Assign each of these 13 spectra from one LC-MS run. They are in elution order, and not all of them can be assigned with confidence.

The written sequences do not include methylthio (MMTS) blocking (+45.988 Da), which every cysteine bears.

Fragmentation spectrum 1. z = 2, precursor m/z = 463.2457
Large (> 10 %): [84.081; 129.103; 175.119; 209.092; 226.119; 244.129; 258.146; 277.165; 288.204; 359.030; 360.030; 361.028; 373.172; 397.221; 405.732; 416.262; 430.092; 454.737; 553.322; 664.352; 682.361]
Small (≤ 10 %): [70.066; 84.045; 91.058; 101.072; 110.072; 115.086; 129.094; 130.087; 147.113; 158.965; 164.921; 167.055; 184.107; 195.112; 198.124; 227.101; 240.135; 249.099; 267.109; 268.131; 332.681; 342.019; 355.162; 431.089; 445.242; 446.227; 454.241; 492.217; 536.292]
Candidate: DKEHQIR (almost certain, 99%)
Calculated monoisotopic mass: 924.4777 Da | Explained intensity: 62% | Bond coverage: 6 of 6 | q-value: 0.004
Assigned peaks:
m/z 175.119: y1 +R
m/z 288.204: y2 +I
m/z 416.262: y3 +Q
m/z 553.322: y4 +H
m/z 277.165: y4 2+
m/z 682.361: y5 +E
m/z 405.732: y6 2+ +K
m/z 244.129: b2 +DK
m/z 373.172: b3 +E
m/z 536.292: y4-NH3
m/z 664.352: y5-H2O
m/z 332.681: y5-H2O 2+
m/z 397.221: y6-NH3 2+
m/z 226.119: b2-H2O
m/z 227.101: b2-NH3
m/z 355.162: b3-H2O
m/z 492.217: b4-H2O
m/z 454.241: precursor-H2O 2+
m/z 454.737: precursor-NH3 2+
m/z 240.135: internal KE-H2O
m/z 249.099: internal EH-H2O
m/z 258.146: internal KE
m/z 267.109: internal EH
m/z 84.045: imm E-H2O
m/z 84.081: imm K-NH3
m/z 101.072: imm Q
m/z 110.072: imm H

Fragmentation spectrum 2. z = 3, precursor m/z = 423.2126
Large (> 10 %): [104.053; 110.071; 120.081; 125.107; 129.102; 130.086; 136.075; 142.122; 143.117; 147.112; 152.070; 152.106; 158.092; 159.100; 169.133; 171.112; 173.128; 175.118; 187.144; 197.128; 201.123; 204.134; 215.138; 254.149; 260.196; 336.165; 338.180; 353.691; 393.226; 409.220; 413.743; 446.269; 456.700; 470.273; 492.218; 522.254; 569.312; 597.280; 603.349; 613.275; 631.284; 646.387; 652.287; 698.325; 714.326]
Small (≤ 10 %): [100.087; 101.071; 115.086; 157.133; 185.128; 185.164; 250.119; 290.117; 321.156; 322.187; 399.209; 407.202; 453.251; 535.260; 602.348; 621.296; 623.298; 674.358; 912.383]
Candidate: GIIAGCHGLSHR via the M+1 peak (almost certain, 99%)
Calculated monoisotopic mass: 1265.6121 Da | Explained intensity: 20% | Bond coverage: 7 of 11 | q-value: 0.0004
Assigned peaks:
m/z 175.118: y1 +R
m/z 399.209: y3 +SH
m/z 569.312: y5 +GL
m/z 353.691: y6 2+ +H
m/z 912.383: y8 +GC
m/z 456.700: y8 2+
m/z 492.218: y9 2+ +A
m/z 171.112: b2 +GI
m/z 158.092: y1-NH3
m/z 143.117: a2
m/z 338.180: internal LSH
m/z 110.071: imm H

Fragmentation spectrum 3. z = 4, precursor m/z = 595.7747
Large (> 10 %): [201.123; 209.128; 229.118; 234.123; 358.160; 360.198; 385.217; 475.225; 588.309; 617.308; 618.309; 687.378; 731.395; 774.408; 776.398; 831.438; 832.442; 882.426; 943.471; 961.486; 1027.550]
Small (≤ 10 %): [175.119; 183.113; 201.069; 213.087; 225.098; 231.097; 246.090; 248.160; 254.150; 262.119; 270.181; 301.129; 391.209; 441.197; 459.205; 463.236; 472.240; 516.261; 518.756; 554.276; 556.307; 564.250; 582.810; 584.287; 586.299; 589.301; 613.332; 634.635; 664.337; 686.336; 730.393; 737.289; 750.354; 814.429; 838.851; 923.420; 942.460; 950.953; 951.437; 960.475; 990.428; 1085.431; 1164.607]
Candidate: no confident match

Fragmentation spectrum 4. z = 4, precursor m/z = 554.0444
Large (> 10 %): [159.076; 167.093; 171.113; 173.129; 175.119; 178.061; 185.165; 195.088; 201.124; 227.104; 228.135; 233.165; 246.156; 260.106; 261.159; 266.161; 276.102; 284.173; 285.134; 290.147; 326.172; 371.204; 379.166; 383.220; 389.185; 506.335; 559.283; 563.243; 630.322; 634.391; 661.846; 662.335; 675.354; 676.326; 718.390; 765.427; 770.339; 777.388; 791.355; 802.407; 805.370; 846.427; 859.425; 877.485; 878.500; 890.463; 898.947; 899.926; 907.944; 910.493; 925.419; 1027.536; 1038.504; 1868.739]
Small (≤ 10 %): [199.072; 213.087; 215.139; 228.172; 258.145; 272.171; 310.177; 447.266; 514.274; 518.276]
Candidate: IGVKPN(deam)GENKFHIFASTSHK via the M+1 peak (about even, 50%); alternatively IGVKPNGEN(deam)KFHIFASTSHK via the M+1 peak (about even, 40%)
Assigned peaks under the best match:
m/z 284.173: y2 +HK
m/z 371.204: y3 +S
m/z 559.283: y5 +ST
m/z 630.322: y6 +A
m/z 777.388: y7 +F
m/z 890.463: y8 +I
m/z 1027.536: y9 +H
m/z 514.274: y9 2+
m/z 859.425: y15 2+
m/z 907.944: y16 2+ +P
m/z 171.113: b2 +IG
m/z 661.846: b12 2+
m/z 718.390: b13 2+ +I
m/z 266.161: y2-H2O
m/z 898.947: y16-H2O 2+

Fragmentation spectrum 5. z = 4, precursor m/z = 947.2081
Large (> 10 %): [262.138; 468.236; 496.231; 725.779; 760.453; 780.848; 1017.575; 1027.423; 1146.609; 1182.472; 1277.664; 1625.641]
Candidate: MLNHPSQGSDDAQDEKQGDFPVIEEEKTQAVTLK via the M+1 peak (about even, 60%)
Assigned peaks:
m/z 760.453: y7
m/z 496.231: b4
m/z 1182.472: b11
m/z 1625.641: b15
m/z 1027.423: b19 2+
m/z 468.236: a4

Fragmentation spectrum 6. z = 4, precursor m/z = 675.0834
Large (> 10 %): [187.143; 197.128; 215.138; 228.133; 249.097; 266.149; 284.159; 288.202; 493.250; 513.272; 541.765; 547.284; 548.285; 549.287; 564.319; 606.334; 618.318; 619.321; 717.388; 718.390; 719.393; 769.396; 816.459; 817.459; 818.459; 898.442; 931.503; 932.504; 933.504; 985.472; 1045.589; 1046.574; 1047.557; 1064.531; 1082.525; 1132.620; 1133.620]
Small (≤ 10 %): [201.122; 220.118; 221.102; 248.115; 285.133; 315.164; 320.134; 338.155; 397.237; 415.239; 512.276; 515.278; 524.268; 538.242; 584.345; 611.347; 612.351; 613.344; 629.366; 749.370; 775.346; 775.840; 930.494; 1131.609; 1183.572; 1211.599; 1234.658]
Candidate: QHAFAHIESHLDKTPSEYIQW(kyn)R (about even, 40%)
Assigned peaks:
m/z 493.250: y3 +QW(kyn)R
m/z 606.334: y4 +I
m/z 769.396: y5 +Y
m/z 898.442: y6 +E
m/z 985.472: y7 +S
m/z 1082.525: y8 +P
m/z 541.765: y8 2+
m/z 1183.572: y9 +T
m/z 248.115: b2-H2O
m/z 249.097: b2-NH3
m/z 320.134: b3-NH3
m/z 538.242: b5-NH3
m/z 338.155: b6-NH3 2+
m/z 749.370: b13-NH3 2+

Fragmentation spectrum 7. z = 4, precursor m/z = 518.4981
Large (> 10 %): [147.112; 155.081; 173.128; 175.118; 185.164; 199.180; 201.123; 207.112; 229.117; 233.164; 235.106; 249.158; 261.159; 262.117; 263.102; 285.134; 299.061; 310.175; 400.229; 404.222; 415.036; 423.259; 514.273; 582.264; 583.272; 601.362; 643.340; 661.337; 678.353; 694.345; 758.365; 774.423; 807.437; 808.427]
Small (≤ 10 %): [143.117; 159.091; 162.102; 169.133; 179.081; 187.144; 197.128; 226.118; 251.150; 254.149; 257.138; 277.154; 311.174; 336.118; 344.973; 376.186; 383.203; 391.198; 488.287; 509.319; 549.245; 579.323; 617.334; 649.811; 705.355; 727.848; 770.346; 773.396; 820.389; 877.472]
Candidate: HFTYKNEDYIDGYLYK via the M+2 peak (highly likely, 90%)
Calculated monoisotopic mass: 2067.9578 Da | Explained intensity: 13% | Bond coverage: 7 of 15 | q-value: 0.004
Assigned peaks:
m/z 147.112: y1 +K
m/z 310.175: y2 +Y
m/z 423.259: y3 +L
m/z 643.340: y5 +GY
m/z 758.365: y6 +D
m/z 285.134: b2 +HF
m/z 549.245: b4 +TY
m/z 257.138: a2

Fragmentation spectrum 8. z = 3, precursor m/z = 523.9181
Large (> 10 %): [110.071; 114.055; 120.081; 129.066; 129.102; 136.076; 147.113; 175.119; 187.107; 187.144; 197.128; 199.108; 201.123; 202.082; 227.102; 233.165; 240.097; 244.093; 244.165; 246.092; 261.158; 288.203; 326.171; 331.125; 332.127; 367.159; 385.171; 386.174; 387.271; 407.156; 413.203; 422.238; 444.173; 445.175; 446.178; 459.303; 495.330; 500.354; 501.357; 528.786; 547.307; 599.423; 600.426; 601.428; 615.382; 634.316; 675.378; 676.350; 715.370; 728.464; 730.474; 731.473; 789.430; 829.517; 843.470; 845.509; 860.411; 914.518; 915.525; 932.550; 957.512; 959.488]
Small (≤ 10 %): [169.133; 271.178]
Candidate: IFACMNPATDVGKR via the M+1 peak (highly likely, 85%)
Calculated monoisotopic mass: 1567.7309 Da | Explained intensity: 22% | Bond coverage: 6 of 13 | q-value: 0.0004
Assigned peaks:
m/z 175.119: y1 +R
m/z 459.303: y4 +VGK
m/z 675.378: y6 +TD
m/z 843.470: y8 +PA
m/z 422.238: y8 2+
m/z 957.512: y9 +N
m/z 261.158: b2 +IF
m/z 233.165: a2
m/z 385.171: internal PATD
m/z 120.081: imm F

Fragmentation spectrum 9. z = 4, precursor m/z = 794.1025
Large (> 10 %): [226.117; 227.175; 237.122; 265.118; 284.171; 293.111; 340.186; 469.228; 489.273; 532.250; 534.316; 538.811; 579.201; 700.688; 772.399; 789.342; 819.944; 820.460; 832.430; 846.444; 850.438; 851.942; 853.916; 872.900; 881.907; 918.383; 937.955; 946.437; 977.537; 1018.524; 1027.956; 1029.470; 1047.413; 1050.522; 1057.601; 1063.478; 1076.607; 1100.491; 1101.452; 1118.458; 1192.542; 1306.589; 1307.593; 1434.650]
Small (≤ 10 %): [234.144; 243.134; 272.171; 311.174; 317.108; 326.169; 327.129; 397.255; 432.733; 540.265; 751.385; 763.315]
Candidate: SDNFDPLEEAYEGGTIQNYNDEHHLHK via the M+1 peak (almost certain, 99%)
Calculated monoisotopic mass: 3171.3806 Da | Explained intensity: 32% | Bond coverage: 15 of 26 | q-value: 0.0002
Assigned peaks:
m/z 284.171: y2 +HK
m/z 397.255: y3 +L
m/z 534.316: y4 +H
m/z 1029.470: y8
m/z 1192.542: y9 +Y
m/z 1306.589: y10 +N
m/z 1434.650: y11 +Q
m/z 881.907: y15 2+
m/z 946.437: y16 2+ +E
m/z 1027.956: y17 2+ +Y
m/z 1063.478: y18 2+ +A
m/z 317.108: b3 +SDN
m/z 579.201: b5 +FD
m/z 789.342: b7 +PL
m/z 918.383: b8 +E
m/z 1047.413: b9 +E
m/z 1118.458: b10 +A
m/z 872.900: y15-H2O 2+
m/z 1101.452: b10-NH3
m/z 326.169: internal DPL
m/z 340.186: internal PLE
m/z 469.228: internal PLEE
m/z 540.265: internal PLEEA
m/z 1307.593: y10 M+1

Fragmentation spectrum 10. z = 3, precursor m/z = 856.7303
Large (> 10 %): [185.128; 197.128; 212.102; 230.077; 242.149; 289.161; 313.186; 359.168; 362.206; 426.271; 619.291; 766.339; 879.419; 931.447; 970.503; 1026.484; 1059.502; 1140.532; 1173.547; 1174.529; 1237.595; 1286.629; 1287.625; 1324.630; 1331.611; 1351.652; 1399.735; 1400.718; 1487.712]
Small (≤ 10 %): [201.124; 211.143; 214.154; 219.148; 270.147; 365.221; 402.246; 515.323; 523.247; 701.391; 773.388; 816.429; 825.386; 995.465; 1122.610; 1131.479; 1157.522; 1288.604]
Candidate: NN(deam)INNSTKDELSPNFLNEDNFK (about even, 55%); alternatively N(deam)NINNSTKDELSPNFLNEDNFK (less likely, 35%)
Assigned peaks under the best match:
m/z 523.247: y4
m/z 766.339: y6 +NE
m/z 879.419: y7 +L
m/z 1026.484: y8 +F
m/z 1140.532: y9 +N
m/z 1237.595: y10 +P
m/z 619.291: y10 2+
m/z 1324.630: y11 +S
m/z 230.077: b2 +NN(deam)
m/z 1131.479: b10
m/z 1331.611: b12 +LS
m/z 359.168: internal PNF

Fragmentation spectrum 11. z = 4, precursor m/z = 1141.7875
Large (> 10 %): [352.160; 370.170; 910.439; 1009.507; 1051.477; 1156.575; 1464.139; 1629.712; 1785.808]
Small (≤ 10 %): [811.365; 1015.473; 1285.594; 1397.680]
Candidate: DNVPFHTVVFPGSQLGTEENWTM(ox)LHHLNTTEYLQYEN(deam)GK via the M+1 peak (about even, 55%)
Assigned peaks:
m/z 370.170: y6 2+
m/z 1015.473: y8 +YL
m/z 811.365: b7
m/z 910.439: b8 +V
m/z 1009.507: b9 +V
m/z 1156.575: b10 +F
m/z 1397.680: b13 +PGS

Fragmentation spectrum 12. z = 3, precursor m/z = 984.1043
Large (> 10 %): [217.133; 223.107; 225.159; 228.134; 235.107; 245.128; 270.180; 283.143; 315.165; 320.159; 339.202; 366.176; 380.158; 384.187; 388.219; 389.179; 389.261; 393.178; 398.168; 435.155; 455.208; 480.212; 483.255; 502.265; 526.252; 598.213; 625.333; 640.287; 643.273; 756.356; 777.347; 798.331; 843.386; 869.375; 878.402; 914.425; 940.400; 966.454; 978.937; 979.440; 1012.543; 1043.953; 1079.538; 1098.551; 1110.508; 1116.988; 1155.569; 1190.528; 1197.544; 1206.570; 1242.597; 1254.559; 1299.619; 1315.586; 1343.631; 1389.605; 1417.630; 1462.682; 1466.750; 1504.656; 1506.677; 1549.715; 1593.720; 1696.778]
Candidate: TAFSYFFESFESYHNLTTHNSYEK via the M+1 peak (almost certain, 99%)
Calculated monoisotopic mass: 2948.2930 Da | Explained intensity: 19% | Bond coverage: 13 of 23 | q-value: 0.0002
Assigned peaks:
m/z 526.252: y4
m/z 640.287: y5 +N
m/z 777.347: y6 +H
m/z 389.179: y6 2+
m/z 878.402: y7 +T
m/z 979.440: y8 +T
m/z 1206.570: y10 +NL
m/z 1343.631: y11 +H
m/z 1506.677: y12 +Y
m/z 1593.720: y13 +S
m/z 978.937: y16 2+ +SFE
m/z 1116.988: y18 2+ +FE
m/z 1190.528: y19 2+ +F
m/z 1315.586: y21 2+ +SY
m/z 320.159: b3 +TAF

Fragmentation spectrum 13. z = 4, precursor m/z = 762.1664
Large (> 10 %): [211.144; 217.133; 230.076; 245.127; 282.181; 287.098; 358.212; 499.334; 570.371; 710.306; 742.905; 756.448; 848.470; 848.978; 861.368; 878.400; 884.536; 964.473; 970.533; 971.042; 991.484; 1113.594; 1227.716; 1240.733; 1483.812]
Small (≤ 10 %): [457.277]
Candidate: YFNDGLPALIPFLVEQLNDKWAPVRK via the M+2 peak (highly likely, 90%)
Calculated monoisotopic mass: 3042.6331 Da | Explained intensity: 93% | Bond coverage: 11 of 25 | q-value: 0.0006
Assigned peaks:
m/z 499.334: y4
m/z 570.371: y5 +A
m/z 756.448: y6 +W
m/z 884.536: y7 +K
m/z 1113.594: y9 +ND
m/z 1483.812: y12 +EQL
m/z 848.470: y14 2+ +LV
m/z 970.533: y16 2+ +PF
m/z 710.306: b6
m/z 878.400: b8 +PA
m/z 991.484: b9 +L
m/z 861.368: b8-NH3
m/z 211.144: internal LP
m/z 217.133: internal PF-CO
m/z 230.076: internal ND
m/z 245.127: internal PF
m/z 282.181: internal LPA
m/z 287.098: internal NDG
m/z 358.212: internal IPF
m/z 457.277: internal PFLV
m/z 848.978: y14 2+ M+1
m/z 971.042: y16 2+ M+1

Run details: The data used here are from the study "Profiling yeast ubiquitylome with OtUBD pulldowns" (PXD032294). Derived from Saccharomyces cerevisiae. Sample details: material: whole cell lysate, affinity pulldown eluate; medium: YPD; time: mid-exponential phase. Protease used: trypsin. These spectra were measured on Q Exactive.